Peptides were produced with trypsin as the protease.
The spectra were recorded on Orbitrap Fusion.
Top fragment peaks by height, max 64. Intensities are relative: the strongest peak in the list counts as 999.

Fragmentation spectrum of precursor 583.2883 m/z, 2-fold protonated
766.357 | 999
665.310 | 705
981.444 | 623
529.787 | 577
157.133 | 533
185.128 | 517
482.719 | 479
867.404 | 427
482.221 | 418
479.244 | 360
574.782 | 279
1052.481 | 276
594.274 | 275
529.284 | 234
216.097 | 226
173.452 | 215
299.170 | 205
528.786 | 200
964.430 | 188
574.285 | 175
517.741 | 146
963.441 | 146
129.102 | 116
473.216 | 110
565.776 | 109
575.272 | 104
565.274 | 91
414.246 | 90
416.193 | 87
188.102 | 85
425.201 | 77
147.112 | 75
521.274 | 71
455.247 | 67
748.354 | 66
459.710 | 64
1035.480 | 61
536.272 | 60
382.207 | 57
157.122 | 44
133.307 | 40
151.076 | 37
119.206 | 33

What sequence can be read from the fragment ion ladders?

Precursor neutral mass is 1164.562 Da (m/z 583.2883, charge state 2+).

y series | from C-terminus | start H2O + H+ (19.018):
y1 147.112: +128.094 = K
y? 479.244: +332.132 = a stretch of undetermined residues
y? 594.274: +115.030 = D
y? 665.310: +71.036 = A
y? 766.357: +101.047 = T
y? 867.404: +101.047 = T
y? 981.444: +114.040 = N
y? 1052.481: +71.037 = A
Spacing between the final y ion and MH+: 113.09 = L/I

b series, N-terminal end first, starting from the mass of a proton (1.007):
b2 185.128: +184.121 = maybe A + L/I; order not shown
b3 299.170: +114.042 = N

What the steps support is LANTTAD[332.132]K; they leave the rest open. Mass does not tell L from I, so L stands for either.

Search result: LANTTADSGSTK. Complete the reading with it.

The gap of 332.132 is SGST, calculated 332.133.
Its calculated mass is 1164.562 Da, and the precursor gives 1164.562.

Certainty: 0.99
Annotated peaks: 147.112 y(1) +K, 479.244 y(5), 594.274 y(6) +D, 665.310 y(7) +A, 766.357 y(8) +T, 867.404 y(9) +T, 981.444 y(10) +N, 1052.481 y(11) +A, 185.128 b(2) +LA, 299.170 b(3) +N, 129.102 y(1)-H2O, 425.201 y(9)-H2O^2+, 963.441 y(10)-H2O, 482.221 y(10)-H2O^2+, 517.741 y(11)-H2O^2+, 382.207 b(4)-H2O, 157.133 a(2), 574.285 precursor-H2O^2+, 188.102 internal NT-CO, 216.097 internal NT, 482.719 y(10)-H2O^2+ isotope